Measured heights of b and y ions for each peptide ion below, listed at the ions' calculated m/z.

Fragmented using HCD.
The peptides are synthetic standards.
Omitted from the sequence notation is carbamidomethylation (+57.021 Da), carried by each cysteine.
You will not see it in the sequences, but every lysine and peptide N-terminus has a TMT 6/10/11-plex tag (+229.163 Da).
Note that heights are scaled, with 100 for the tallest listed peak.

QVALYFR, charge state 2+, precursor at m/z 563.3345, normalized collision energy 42
BEGIN PEAKS
175.119  75 y1
322.187  12 y2
358.229  53 b1
457.297  48 b2
485.251  8 y3
528.334  100 b3
598.335  7 y4
641.418  74 b4
669.372  14 y5
768.440  17 y6
804.482  15 b5
END PEAKS

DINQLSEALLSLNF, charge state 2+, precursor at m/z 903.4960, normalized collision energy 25
BEGIN PEAKS
280.129  58 y2
393.213  12 y3
458.281  4 b2
480.245  15 y4
572.324  4 b3
593.329  12 y5
700.383  19 b4
706.413  8 y6
813.467  54 b5
900.499  19 b6
1029.541  35 b7
1100.578  100 b8
1213.663  85 b9
1326.747  69 b10
1413.779  19 b11
END PEAKS

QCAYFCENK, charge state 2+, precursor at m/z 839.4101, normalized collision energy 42
BEGIN PEAKS
358.229  97 b1
376.276  40 y1
490.319  26 y2
518.259  100 b2
589.297  85 b3
619.361  15 y3
752.360  63 b4
779.392  28 y4
899.428  17 b5
926.460  17 y5
1059.459  8 b6
1089.524  9 y6
1320.591  8 y8
END PEAKS

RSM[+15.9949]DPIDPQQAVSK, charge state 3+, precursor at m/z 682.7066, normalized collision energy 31
BEGIN PEAKS
368.186  26 b4++
376.276  4 y1
463.308  17 y2
473.255  2 b6++
493.795  8 y7++
530.768  100 b7++
562.376  13 y3
579.295  1 b8++
633.413  13 y4
643.324  5 b9++
656.377  2 y10++
707.353  7 b10++
735.366  5 b4
742.872  6 b11++
761.472  8 y5
792.406  3 b12++
889.530  1 y6
945.503  4 b6
986.583  48 y7
1060.529  9 b7
1101.610  1 y8
1285.641  1 b9
1311.747  5 y10
END PEAKS

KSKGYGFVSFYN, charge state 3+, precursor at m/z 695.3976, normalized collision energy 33
BEGIN PEAKS
133.061  71 y1
294.218  5 b1++
296.124  75 y2
443.193  3 y3
516.363  5 b3++
544.873  3 b4++
587.428  2 b1
626.405  8 b5++
654.916  11 b6++
728.450  43 b7++
777.984  45 b8++
821.500  100 b9++
895.034  45 b10++
976.566  11 b11++
END PEAKS

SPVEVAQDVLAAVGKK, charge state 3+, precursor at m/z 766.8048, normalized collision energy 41
BEGIN PEAKS
317.202  51 b1
367.270  2 y2++
376.276  24 y1
395.781  12 y3++
414.255  2 b2
445.315  11 y4++
480.834  15 y5++
513.323  25 b3
516.352  21 y6++
572.895  16 y7++
622.429  18 y8++
642.366  100 b4
679.942  5 y9++
733.534  11 y2
741.434  69 b5
743.971  5 y10++
779.490  8 y11++
790.555  56 y3
812.472  42 b6
829.024  5 y12++
889.624  31 y4
893.546  4 y13++
940.530  8 b7
960.661  34 y5
962.069  2 b15++
991.606  7 y15++
1031.698  38 y6
1055.557  49 b8
1144.782  20 y7
1154.625  15 b9
1243.850  6 y8
1267.710  5 b10
1338.747  4 b11
1358.877  6 y9
1409.784  3 b12
1486.936  3 y10
1557.973  4 y11
END PEAKS

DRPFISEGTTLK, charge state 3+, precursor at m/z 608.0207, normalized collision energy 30
BEGIN PEAKS
251.153  16 b2++
295.707  7 y3++
345.197  26 b1
373.213  12 b4++
376.276  100 y1
429.755  11 b5++
473.271  12 b6++
489.360  68 y2
501.298  7 b2
537.793  79 b7++
566.303  30 b8++
590.407  55 y3
598.351  16 b3
616.827  44 b9++
667.351  37 b10++
691.455  16 y4
723.893  15 b11++
739.432  15 y11++
748.477  47 y5
858.503  5 b5
877.519  9 y6
964.551  17 y7
1074.578  3 b7
1232.647  3 b9
1321.756  4 y10
1333.695  3 b10
END PEAKS

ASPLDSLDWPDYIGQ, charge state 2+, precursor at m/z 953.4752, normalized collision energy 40
BEGIN PEAKS
147.076  17 y1
204.098  26 y2
301.207  32 b1
317.182  3 y3
388.239  59 b2
485.292  3 b3
598.376  22 b4
692.325  3 y6
713.403  77 b5
800.435  31 b6
913.519  10 b7
1028.546  100 b8
1214.625  5 b9
1426.705  2 b11
END PEAKS

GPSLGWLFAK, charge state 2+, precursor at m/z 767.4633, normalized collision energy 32
BEGIN PEAKS
287.192  77 b1
376.276  95 y1
384.244  6 b2
447.313  82 y2
471.276  40 b3
584.361  75 b4
594.381  100 y3
624.371  19 y9++
641.382  50 b5
707.465  75 y4
827.461  66 b6
893.545  31 y5
940.545  61 b7
950.566  84 y6
1063.650  15 y7
1087.614  42 b8
1150.682  8 y8
1158.651  32 b9
1247.735  35 y9
END PEAKS

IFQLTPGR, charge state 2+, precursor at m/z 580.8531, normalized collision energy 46
BEGIN PEAKS
175.119  80 y1
232.140  5 y2
272.166  2 y5++
329.193  55 y3
343.254  82 b1
430.241  12 y4
490.323  71 b2
543.325  11 y5
618.381  100 b3
671.383  7 y6
731.465  19 b4
818.452  21 y7
832.513  3 b5
END PEAKS